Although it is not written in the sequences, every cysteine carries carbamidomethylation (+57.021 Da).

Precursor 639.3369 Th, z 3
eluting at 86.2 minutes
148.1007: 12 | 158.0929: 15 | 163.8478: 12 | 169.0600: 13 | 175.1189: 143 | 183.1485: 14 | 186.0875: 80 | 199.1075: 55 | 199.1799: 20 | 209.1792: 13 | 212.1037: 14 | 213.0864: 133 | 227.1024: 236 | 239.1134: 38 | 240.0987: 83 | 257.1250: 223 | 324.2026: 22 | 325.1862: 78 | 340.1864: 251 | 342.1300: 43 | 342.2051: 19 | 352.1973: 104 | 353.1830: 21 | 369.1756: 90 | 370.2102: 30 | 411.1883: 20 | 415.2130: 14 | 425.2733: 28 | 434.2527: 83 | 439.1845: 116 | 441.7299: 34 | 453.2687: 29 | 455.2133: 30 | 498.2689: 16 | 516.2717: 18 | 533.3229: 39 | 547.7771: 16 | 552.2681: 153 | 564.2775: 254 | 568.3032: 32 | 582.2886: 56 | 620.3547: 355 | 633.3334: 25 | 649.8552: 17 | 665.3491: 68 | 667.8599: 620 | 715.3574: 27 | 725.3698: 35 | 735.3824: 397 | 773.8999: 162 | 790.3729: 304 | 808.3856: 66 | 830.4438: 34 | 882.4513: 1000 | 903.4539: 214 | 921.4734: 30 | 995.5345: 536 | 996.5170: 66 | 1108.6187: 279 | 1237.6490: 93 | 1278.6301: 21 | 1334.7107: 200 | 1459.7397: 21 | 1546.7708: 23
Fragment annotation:
  158.0929 a2
  169.0600 b2-NH3
  175.1189 y1
  186.0875 b2
  199.1075 internal PE-CO
  213.0864 internal PD
  227.1024 internal PE
  239.1134 b3-H2O
  240.0987 b3-NH3
  257.1250 b3
  340.1864 internal PEL
  342.1300 internal DPE
  352.1973 b4-H2O
  353.1830 b4-NH3
  370.2102 b4
  434.2527 y3
  439.1845 internal PDPE
  441.7299 y7++
  453.2687 internal PELI
  455.2133 internal DPEL
  498.2689 y8++
  533.3229 y4
  552.2681 internal PDPEL
  564.2775 b6-H2O
  582.2886 b6
  620.3547 y5
  633.3334 prec-H2O+++
  665.3491 internal PDPELI
  667.8599 y11++
  725.3698 y12++
  735.3824 y6
  773.8999 y13++
  790.3729 b8-H2O
  808.3856 b8
  830.4438 y14++
  882.4513 y7
  903.4539 b9-H2O
  921.4734 b9
  995.5345 y8
  1108.6187 y9
  1237.6490 y10
  1278.6301 b12-H2O
  1334.7107 y11
Ranked matches:
1. QGALPDPELIFDSVMKR, 0.99
Modifications: none; Monoisotopic mass: 1914.9873 Da; Bonds covered: 14 of 16; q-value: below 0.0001; Precursor neutral mass: 1914.989 Da; Order not shown by the fragments: Q1-G2, M15-K16

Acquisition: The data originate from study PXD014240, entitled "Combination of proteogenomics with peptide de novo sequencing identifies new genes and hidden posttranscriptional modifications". This sample is of Sordaria macrospora origin. Experimental condition: strain: R19027 (wild type); genotype: wild type; genome: PRJNA391581; material: mycelium; time: 7 days; medium: BMM liquid medium; method: trypsin digestion, pH 8. Digest: trypsin.